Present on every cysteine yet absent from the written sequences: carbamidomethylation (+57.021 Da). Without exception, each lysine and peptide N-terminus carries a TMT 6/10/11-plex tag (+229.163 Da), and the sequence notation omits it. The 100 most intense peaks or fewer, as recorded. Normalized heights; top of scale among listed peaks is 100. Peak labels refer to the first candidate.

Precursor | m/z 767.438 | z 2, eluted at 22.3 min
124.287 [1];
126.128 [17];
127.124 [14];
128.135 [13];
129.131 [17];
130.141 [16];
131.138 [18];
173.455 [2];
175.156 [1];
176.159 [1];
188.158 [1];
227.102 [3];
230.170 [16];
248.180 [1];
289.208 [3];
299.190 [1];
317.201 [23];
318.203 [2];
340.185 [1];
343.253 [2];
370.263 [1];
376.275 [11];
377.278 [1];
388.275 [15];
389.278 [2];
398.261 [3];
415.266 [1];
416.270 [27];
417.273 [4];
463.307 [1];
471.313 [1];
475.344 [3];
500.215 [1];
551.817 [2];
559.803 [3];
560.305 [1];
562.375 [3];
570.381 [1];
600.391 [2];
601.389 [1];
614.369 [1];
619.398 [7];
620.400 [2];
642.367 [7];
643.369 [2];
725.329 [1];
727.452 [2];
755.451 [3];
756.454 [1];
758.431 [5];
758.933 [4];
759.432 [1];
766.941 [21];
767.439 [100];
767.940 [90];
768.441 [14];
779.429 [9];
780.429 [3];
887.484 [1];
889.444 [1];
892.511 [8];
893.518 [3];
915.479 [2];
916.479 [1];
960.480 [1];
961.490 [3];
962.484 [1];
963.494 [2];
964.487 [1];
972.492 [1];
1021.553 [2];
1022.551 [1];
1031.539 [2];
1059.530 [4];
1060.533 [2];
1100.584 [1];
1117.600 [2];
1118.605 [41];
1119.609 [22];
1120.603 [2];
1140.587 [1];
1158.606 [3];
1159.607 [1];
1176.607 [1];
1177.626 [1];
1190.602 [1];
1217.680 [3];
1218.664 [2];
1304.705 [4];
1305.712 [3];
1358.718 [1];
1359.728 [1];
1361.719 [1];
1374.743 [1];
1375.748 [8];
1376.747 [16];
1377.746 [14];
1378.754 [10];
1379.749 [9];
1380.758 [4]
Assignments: 126.13: tag reporter, 127.12: tag reporter, 128.14: tag reporter, 129.13: tag reporter, 130.14: tag reporter, 131.14: tag reporter, 227.10: PE internal, 230.17: intact tag, 289.21: a1, 317.20: b1, 318.20: b1 isotope, 340.19: PEL internal, 376.28: y1, 377.28: y1 isotope, 388.28: a2, 389.28: a2 isotope, 398.26: b2-H2O, 416.27: b2, 417.27: b2 isotope, 475.34: y2, 500.22: PELC internal, 559.80: y8++, 560.31: y8++ isotope, 562.38: y3, 601.39: y4-H2O, 614.37: a4, 619.40: y4, 620.40: y4 isotope, 642.37: b4, 643.37: b4 isotope, 727.45: a5, 755.45: b5, 756.45: b5 isotope, 758.43: p-H2O++, 758.93: p-H2O++ isotope, 759.43: p-H2O++ 2nd isotope, 767.44: p++, 767.94: p++ isotope, 768.44: p++ 2nd isotope, 779.43: y5, 780.43: y5 isotope, 887.48: a6, 892.51: y6, 893.52: y6 isotope, 915.48: b6, 916.48: b6 isotope, 972.49: b7, 1021.55: y7, 1022.55: y7 isotope, 1031.54: a8, 1059.53: b8, 1060.53: b8 isotope, 1100.58: y8-H2O, 1118.61: y8, 1119.61: y8 isotope, 1120.60: y8 2nd isotope, 1140.59: b9-H2O, 1158.61: b9, 1159.61: b9 isotope, 1217.68: y9
Proposed peptides:
* SVPELCGSVK [99%]
Chemical formula: C61[13C]8H118N14[15N]2O20S; Intensity explained: 82%; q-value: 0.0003; Residues whose order the peaks leave open: none

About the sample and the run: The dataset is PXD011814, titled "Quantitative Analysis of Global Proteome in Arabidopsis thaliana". Biological source: Arabidopsis thaliana. Sample details: material: seedling. Protease used: trypsin. Run on Q Exactive, fragmented with HCD.